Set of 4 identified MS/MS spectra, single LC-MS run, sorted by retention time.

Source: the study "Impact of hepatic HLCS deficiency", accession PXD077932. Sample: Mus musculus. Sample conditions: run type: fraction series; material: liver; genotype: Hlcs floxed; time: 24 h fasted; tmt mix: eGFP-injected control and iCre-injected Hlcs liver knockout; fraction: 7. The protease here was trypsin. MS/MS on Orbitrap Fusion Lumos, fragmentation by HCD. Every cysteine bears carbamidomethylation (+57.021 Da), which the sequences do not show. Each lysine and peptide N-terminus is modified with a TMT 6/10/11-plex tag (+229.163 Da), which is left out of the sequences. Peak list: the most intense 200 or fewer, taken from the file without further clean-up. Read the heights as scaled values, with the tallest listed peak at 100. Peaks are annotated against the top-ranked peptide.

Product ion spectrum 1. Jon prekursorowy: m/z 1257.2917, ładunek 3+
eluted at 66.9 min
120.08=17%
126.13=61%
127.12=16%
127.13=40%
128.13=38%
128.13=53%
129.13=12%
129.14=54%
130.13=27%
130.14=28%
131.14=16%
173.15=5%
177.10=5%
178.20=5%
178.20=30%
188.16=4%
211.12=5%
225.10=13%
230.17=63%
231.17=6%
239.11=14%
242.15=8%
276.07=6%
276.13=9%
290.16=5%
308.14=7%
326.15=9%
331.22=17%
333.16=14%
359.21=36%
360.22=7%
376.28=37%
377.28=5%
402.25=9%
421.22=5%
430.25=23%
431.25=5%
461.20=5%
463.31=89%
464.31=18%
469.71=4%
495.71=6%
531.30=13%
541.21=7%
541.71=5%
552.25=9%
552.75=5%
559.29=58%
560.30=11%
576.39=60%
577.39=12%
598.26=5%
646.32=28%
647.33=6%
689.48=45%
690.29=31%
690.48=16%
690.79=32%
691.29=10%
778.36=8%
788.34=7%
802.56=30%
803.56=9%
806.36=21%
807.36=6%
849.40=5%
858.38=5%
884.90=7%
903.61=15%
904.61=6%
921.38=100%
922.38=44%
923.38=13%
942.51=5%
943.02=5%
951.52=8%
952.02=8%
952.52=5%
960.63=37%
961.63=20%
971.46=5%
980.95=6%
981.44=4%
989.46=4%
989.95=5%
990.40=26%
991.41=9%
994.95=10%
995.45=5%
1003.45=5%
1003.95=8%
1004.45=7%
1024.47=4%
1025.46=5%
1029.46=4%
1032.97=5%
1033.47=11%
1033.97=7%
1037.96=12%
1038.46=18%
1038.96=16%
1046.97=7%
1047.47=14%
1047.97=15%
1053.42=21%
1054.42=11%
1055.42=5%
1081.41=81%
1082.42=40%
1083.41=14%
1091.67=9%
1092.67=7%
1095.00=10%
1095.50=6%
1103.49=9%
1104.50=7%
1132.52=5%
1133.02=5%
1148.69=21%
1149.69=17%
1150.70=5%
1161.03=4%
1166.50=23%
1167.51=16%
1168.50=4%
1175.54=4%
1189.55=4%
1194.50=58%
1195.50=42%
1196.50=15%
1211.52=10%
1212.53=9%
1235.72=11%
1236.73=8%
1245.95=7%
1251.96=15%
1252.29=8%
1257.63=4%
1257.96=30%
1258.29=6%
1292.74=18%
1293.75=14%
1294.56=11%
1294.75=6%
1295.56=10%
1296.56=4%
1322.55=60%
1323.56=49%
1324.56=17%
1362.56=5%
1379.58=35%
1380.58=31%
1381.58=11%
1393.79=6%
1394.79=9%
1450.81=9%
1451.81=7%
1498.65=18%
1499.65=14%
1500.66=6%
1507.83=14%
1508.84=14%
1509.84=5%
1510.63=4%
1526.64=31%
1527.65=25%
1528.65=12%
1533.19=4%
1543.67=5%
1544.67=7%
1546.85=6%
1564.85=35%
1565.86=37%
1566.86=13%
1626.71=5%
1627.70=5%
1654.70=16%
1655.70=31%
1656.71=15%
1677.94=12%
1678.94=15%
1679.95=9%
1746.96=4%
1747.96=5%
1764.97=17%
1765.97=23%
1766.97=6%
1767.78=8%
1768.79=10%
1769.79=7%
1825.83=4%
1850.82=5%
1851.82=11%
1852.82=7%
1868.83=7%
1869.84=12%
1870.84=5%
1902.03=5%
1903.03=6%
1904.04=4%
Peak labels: 120.08 imm(F), 126.13 tag reporter, 127.12 tag reporter, 127.13 tag reporter, 128.13 tag reporter, 128.13 tag reporter, 129.13 tag reporter, 129.14 tag reporter, 130.13 tag reporter, 130.14 tag reporter, 131.14 tag reporter, 211.12 internal TH-28, 225.10 internal HS, 230.17 cleaved tag, 231.17 cleaved tag isotope, 239.11 internal TH, 242.15 internal LQ, 276.07 internal CD, 276.13 internal FQ, 308.14 internal THS-18, 326.15 internal THS, 331.22 a1, 333.16 internal QGF, 359.21 b1, 360.22 b1 isotope, 376.28 y1, 377.28 y1 isotope, 402.25 a2, 430.25 b2, 431.25 b2 isotope, 463.31 y2, 464.31 y2 isotope, 531.30 a3, 559.29 b3, 560.30 b3 isotope, 576.39 y3, 577.39 y3 isotope, 646.32 b4, 647.33 b4 isotope, 689.48 y4, 690.48 y4 isotope, 778.36 a5, 788.34 b5-18, 802.56 y5, 803.56 y5 isotope, 806.36 b5, 807.36 b5 isotope, 903.61 y6, 904.61 y6 isotope, 921.38 b6, 922.38 b6 isotope, 923.38 b6 2nd isotope, 942.51 y18-18^2, 943.02 y18-18^2 isotope, 951.52 y18^2, 952.02 y18^2 isotope, 952.52 y18^2 2nd isotope, 960.63 y7, 961.63 y7 isotope, 994.95 b15-17^2, 995.45 b15-17^2 isotope, 1003.45 b15^2, 1003.95 b15^2 isotope, 1004.45 b15^2 2nd isotope, 1037.96 b16-18^2, 1038.46 b16-17^2, 1038.96 b16-17^2 isotope, 1046.97 b16^2, 1047.47 b16^2 isotope, 1047.97 b16^2 2nd isotope, 1053.42 a7, 1054.42 a7 isotope, 1055.42 a7 2nd isotope, 1081.41 b7, 1082.42 b7 isotope, 1083.41 b7 2nd isotope, 1091.67 y8, 1092.67 y8 isotope, 1095.00 b17-17^2, 1095.50 b17-17^2 isotope, 1148.69 y9, 1149.69 y9 isotope, 1150.70 y9 2nd isotope, 1166.50 a8, 1167.51 a8 isotope, 1168.50 a8 2nd isotope, 1194.50 b8, 1195.50 b8 isotope, 1196.50 b8 2nd isotope, 1235.72 y10, 1236.73 y10 isotope, 1292.74 y11, 1293.75 y11 isotope, 1294.56 a9, 1294.75 y11 2nd isotope, 1295.56 a9 isotope, 1296.56 a9 2nd isotope, 1322.55 b9, 1323.56 b9 isotope, 1324.56 b9 2nd isotope, 1362.56 b10-17, 1379.58 b10, 1380.58 b10 isotope, 1381.58 b10 2nd isotope, 1393.79 y12, 1394.79 y12 isotope, 1450.81 y13, 1451.81 y13 isotope, 1498.65 a11, 1499.65 a11 isotope, 1500.66 a11 2nd isotope, 1507.83 y14, 1508.84 y14 isotope, 1509.84 y14 2nd isotope, 1526.64 b11, 1527.65 b11 isotope, 1528.65 b11 2nd isotope, 1546.85 y15-18, 1564.85 y15, 1565.86 y15 isotope, 1566.86 y15 2nd isotope, 1626.71 a12, 1627.70 a12 isotope, 1654.70 b12, 1655.70 b12 isotope, 1656.71 b12 2nd isotope, 1677.94 y16, 1678.94 y16 isotope, 1679.95 y16 2nd isotope, 1746.96 y17-18, 1747.96 y17-18 isotope, 1764.97 y17, 1765.97 y17 isotope, 1766.97 y17 2nd isotope, 1767.78 b13, 1768.79 b13 isotope, 1769.79 b13 2nd isotope, 1850.82 b14-18, 1851.82 b14-17, 1852.82 b14-17 isotope, 1868.83 b14, 1869.84 b14 isotope, 1870.84 b14 2nd isotope, 1902.03 y18, 1903.03 y18 isotope, 1904.04 y18 2nd isotope
Likeliest peptide: EAESCDCLQGFQLTHSLGGGTGSGMGTLLISK (prob. 0.99)
Mass error: +0.2 ppm
Intensity explained: 86%
Observed mass: 3768.853 Da

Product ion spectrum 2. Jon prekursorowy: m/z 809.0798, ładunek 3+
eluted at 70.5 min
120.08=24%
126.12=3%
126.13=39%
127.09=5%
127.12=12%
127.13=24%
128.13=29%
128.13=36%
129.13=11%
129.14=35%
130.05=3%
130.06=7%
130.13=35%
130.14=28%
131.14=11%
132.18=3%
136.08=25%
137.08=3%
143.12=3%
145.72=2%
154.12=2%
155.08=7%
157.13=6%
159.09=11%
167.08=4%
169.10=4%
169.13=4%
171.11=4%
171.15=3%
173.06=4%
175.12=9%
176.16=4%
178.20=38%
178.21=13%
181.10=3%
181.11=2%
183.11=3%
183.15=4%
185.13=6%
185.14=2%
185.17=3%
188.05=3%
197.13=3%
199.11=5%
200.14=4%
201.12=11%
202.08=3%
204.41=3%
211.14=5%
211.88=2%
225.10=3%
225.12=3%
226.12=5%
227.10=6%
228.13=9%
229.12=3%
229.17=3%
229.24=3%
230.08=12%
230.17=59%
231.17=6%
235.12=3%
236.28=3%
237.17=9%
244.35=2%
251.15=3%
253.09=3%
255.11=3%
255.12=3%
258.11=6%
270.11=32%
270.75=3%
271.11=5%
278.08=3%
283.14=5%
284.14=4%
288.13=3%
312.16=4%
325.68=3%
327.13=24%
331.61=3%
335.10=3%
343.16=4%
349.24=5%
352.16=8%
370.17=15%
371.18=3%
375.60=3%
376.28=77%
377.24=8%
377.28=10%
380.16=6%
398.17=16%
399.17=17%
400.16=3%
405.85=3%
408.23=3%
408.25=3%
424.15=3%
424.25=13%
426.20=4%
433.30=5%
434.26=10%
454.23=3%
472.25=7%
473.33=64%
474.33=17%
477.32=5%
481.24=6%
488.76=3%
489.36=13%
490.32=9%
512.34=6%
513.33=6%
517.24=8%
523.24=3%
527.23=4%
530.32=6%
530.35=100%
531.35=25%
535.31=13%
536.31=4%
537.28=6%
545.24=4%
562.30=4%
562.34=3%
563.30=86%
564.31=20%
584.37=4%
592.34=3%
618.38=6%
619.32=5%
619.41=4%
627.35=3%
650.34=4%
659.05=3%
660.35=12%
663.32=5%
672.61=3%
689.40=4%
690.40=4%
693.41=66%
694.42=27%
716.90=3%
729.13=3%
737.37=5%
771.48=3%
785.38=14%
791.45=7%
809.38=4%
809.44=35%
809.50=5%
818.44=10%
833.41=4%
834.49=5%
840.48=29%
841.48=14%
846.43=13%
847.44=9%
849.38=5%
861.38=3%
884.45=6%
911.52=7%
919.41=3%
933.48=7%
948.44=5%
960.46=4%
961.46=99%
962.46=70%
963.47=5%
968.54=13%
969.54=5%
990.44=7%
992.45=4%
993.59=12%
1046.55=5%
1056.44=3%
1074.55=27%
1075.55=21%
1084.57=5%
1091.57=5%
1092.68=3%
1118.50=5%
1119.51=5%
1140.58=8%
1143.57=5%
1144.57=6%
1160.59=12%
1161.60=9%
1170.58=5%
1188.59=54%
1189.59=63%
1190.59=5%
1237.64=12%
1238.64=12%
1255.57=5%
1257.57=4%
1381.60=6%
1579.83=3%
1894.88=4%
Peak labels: 120.08 imm(F), 126.12 tag reporter, 126.13 tag reporter, 127.09 internal PG-28, 127.12 tag reporter, 127.13 tag reporter, 128.13 tag reporter, 128.13 tag reporter, 129.13 tag reporter, 129.14 tag reporter, 130.13 tag reporter, 130.14 tag reporter, 131.14 tag reporter, 136.08 imm(Y), 137.08 imm(Y) isotope, 155.08 internal PG, 159.09 imm(W), 173.06 internal GD, 199.11 internal EP-28, 200.14 internal LN-28, 201.12 internal DL-28, 227.10 internal EP, 228.13 internal LN, 229.12 internal DL, 230.08 internal GDG, 230.17 cleaved tag, 231.17 cleaved tag isotope, 237.17 y2^2, 270.11 internal PGD, 271.11 internal PGD isotope, 284.14 internal PW, 327.13 internal PGDG, 343.16 internal DLN, 349.24 a1, 376.28 y1, 377.24 b1, 377.28 y1 isotope, 398.17 internal PGDGA, 399.17 internal PWD, 434.26 b2, 473.33 y2, 474.33 y2 isotope, 512.34 y3-18, 530.35 y3, 531.35 y3 isotope, 535.31 a3, 536.31 a3 isotope, 545.24 internal PGDGAF, 563.30 b3, 564.31 b3 isotope, 619.32 y10^2, 660.35 b4, 693.41 y4, 694.42 y4 isotope, 818.44 a5, 840.48 y5, 841.48 y5 isotope, 846.43 b5, 847.44 b5 isotope, 911.52 y6, 961.46 b6, 962.46 b6 isotope, 963.47 b6 2nd isotope, 968.54 y7, 969.54 y7 isotope, 1046.55 a7, 1074.55 b7, 1075.55 b7 isotope, 1140.58 y9, 1160.59 a8, 1161.60 a8 isotope, 1170.58 b8-18, 1188.59 b8, 1189.59 b8 isotope, 1190.59 b8 2nd isotope, 1237.64 y10, 1238.64 y10 isotope
Likeliest peptide: FGEPWDLNPGDGAFYGPK (prob. 0.99)
Mass error: +0.8 ppm
Intensity explained: 72%
Observed mass: 2424.218 Da

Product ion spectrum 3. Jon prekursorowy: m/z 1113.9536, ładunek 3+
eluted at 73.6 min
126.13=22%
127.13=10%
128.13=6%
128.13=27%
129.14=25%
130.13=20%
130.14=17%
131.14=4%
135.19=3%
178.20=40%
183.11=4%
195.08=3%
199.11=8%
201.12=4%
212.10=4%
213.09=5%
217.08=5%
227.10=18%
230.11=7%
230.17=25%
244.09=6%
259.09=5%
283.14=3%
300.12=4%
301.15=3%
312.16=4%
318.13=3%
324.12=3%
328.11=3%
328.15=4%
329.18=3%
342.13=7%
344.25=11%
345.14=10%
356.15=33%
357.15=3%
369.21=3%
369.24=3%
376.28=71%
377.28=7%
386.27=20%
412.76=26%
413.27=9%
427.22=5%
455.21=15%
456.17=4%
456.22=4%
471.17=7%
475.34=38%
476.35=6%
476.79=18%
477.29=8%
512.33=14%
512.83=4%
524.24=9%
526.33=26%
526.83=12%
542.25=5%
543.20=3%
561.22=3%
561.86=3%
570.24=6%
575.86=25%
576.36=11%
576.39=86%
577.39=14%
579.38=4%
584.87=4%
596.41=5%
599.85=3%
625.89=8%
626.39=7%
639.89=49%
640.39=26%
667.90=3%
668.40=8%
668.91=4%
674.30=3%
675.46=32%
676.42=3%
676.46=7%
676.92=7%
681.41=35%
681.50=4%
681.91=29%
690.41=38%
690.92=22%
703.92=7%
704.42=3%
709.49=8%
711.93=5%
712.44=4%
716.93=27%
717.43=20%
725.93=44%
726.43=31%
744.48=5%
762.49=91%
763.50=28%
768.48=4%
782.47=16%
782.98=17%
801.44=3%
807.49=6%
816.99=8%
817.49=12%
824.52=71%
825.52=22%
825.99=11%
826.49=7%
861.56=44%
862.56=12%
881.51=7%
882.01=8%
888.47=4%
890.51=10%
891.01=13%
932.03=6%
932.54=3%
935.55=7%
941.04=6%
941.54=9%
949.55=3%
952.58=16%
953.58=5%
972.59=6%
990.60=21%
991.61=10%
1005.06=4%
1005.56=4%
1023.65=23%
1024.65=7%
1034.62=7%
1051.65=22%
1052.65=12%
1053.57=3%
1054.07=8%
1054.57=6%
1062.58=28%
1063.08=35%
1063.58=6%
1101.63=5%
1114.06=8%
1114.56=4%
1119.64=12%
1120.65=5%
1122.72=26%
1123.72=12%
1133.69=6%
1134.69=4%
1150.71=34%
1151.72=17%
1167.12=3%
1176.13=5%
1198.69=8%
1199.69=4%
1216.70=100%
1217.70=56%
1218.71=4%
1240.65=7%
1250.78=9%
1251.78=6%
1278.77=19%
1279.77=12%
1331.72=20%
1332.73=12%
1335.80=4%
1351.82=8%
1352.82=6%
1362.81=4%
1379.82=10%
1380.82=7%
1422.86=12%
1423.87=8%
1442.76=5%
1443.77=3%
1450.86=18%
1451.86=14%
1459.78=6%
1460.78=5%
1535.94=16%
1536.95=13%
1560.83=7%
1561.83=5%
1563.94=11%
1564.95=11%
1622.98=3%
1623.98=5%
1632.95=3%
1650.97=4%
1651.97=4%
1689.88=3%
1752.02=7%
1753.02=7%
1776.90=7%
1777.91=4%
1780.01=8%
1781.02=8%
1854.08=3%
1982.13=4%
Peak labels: 126.13 tag reporter, 127.13 tag reporter, 128.13 tag reporter, 128.13 tag reporter, 129.14 tag reporter, 130.13 tag reporter, 130.14 tag reporter, 131.14 tag reporter, 183.11 internal LS-18, 199.11 internal PE-28, 201.12 internal LS, 212.10 internal QT-18, 213.09 internal DP, 217.08 internal SE, 227.10 internal PE, 230.11 internal QT, 230.17 cleaved tag, 244.09 internal DQ, 259.09 internal EE, 283.14 internal QTA-18, 300.12 internal SET-18, 301.15 internal QTA, 318.13 internal SET, 324.12 internal DPE-18, 329.18 internal VQT, 342.13 internal DPE, 345.14 internal TQD, 356.15 internal PEE, 357.15 internal PEE isotope, 376.28 y1, 377.28 y1 isotope, 386.27 b1, 412.76 b5^2, 413.27 b5^2 isotope, 455.21 internal PEEV, 456.22 internal PEEV isotope, 471.17 internal DPEE, 475.34 y2, 476.35 y2 isotope, 476.79 b6^2, 477.29 b6^2 isotope, 526.33 b7^2, 526.83 b7^2 isotope, 542.25 internal PEEVS, 575.86 b8^2, 576.36 b8^2 isotope, 576.39 y3, 577.39 y3 isotope, 579.38 b3-17, 596.41 b3, 599.85 y9-18^2, 639.89 b9^2, 640.39 b9^2 isotope, 675.46 y4, 676.46 y4 isotope, 681.41 b10-18^2, 681.50 a4, 681.91 b10-18^2 isotope, 690.41 b10^2, 690.92 b10^2 isotope, 709.49 b4, 716.93 b11-18^2, 717.43 b11-18^2 isotope, 725.93 b11^2, 726.43 b11^2 isotope, 744.48 y5-18, 762.49 y5, 763.50 y5 isotope, 782.47 b12^2, 782.98 b12^2 isotope, 807.49 b5-17, 816.99 b13-18^2, 817.49 b13-18^2 isotope, 824.52 b5, 825.52 b5 isotope, 825.99 b13^2, 826.49 b13^2 isotope, 861.56 y6, 862.56 y6 isotope, 881.51 b14-18^2, 882.01 b14-17^2, 890.51 b14^2, 891.01 b14^2 isotope, 932.03 b15-18^2, 932.54 b15-18^2 isotope, 935.55 b6-17, 941.04 b15^2, 941.54 b15^2 isotope, 952.58 b6, 953.58 b6 isotope, 972.59 y7-18, 990.60 y7, 991.61 y7 isotope, 1005.06 b16^2, 1005.56 b16^2 isotope, 1023.65 a7, 1024.65 a7 isotope, 1034.62 b7-17, 1051.65 b7, 1052.65 b7 isotope, 1053.57 b17-18^2, 1054.07 b17-17^2, 1054.57 b17-17^2 isotope, 1062.58 b17^2, 1063.08 b17^2 isotope, 1063.58 b17^2 2nd isotope, 1101.63 y8-18, 1119.64 y8, 1120.65 y8 isotope, 1122.72 a8, 1123.72 a8 isotope, 1133.69 b8-17, 1134.69 b8-17 isotope, 1150.71 b8, 1151.72 b8 isotope, 1167.12 b19-17^2, 1198.69 y9-18, 1199.69 y9-18 isotope, 1216.70 y9, 1217.70 y9 isotope, 1218.71 y9 2nd isotope, 1250.78 a9, 1251.78 a9 isotope, 1278.77 b9, 1279.77 b9 isotope, 1331.72 y10, 1332.73 y10 isotope, 1351.82 a10, 1352.82 a10 isotope, 1379.82 b10, 1380.82 b10 isotope, 1422.86 a11, 1423.87 a11 isotope, 1442.76 y11-17, 1443.77 y11-17 isotope, 1450.86 b11, 1451.86 b11 isotope, 1459.78 y11, 1460.78 y11 isotope, 1535.94 a12, 1536.95 a12 isotope, 1560.83 y12, 1561.83 y12 isotope, 1563.94 b12, 1564.95 b12 isotope, 1622.98 a13, 1623.98 a13 isotope, 1632.95 b13-18, 1650.97 b13, 1651.97 b13 isotope, 1689.88 y13, 1752.02 a14, 1753.02 a14 isotope, 1776.90 y14, 1777.91 y14 isotope, 1780.01 b14, 1781.02 b14 isotope
Likeliest peptide: RPLIDQVVQTALSETQDPEEVSVTVK (prob. 0.99)
Mass error: +1.5 ppm
Intensity explained: 91%
Observed mass: 3338.839 Da

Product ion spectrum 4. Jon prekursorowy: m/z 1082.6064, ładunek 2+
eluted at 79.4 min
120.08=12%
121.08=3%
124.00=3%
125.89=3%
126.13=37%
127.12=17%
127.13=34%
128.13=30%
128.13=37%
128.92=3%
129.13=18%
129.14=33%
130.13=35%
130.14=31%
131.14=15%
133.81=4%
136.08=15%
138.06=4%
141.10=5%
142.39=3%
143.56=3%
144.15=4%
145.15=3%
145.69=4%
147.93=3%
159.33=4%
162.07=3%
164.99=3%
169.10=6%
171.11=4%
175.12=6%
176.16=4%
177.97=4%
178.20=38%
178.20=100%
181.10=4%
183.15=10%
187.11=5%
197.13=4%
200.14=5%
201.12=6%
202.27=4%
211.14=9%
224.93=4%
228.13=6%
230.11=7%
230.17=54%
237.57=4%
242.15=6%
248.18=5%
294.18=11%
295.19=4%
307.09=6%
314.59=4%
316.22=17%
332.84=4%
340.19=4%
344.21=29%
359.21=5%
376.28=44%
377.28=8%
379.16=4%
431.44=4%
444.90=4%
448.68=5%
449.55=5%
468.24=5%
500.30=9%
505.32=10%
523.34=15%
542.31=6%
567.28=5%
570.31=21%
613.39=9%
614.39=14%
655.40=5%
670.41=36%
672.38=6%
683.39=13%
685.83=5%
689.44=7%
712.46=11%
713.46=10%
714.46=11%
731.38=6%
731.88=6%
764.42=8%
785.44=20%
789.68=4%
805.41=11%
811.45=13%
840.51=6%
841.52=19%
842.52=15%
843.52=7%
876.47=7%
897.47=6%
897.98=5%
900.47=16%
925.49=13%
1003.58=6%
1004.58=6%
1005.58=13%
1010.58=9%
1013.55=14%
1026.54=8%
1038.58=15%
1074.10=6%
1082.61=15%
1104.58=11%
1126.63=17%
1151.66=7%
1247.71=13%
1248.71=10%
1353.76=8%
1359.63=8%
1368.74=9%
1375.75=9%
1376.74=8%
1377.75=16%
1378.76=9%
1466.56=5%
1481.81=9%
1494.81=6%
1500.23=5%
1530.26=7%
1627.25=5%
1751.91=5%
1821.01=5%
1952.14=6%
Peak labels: 120.08 imm(F), 121.08 imm(F) isotope, 126.13 tag reporter, 127.12 tag reporter, 127.13 tag reporter, 128.13 tag reporter, 128.13 tag reporter, 129.13 tag reporter, 129.14 tag reporter, 130.13 tag reporter, 130.14 tag reporter, 131.14 tag reporter, 230.17 cleaved tag, 316.22 a1, 340.19 internal PEL, 344.21 b1, 376.28 y1, 377.28 y1 isotope, 468.24 internal PELQ, 523.34 y2, 542.31 a3, 570.31 b3, 655.40 a4, 670.41 y3, 683.39 b4, 785.44 y4, 811.45 b5, 900.47 y5, 925.49 b6, 1010.58 a7, 1013.55 y6, 1038.58 b7, 1074.10 precursor-17^2, 1082.61 precursor^2, 1126.63 y7, 1151.66 b8, 1247.71 b9-17, 1248.71 b9-17 isotope, 1353.76 y9, 1481.81 y10, 1494.81 b11, 1821.01 y13
Likeliest peptide: NPELQNLLLDDFFK (prob. 0.99)
Mass error: +0.0 ppm
Intensity explained: 52%
Observed mass: 2163.198 Da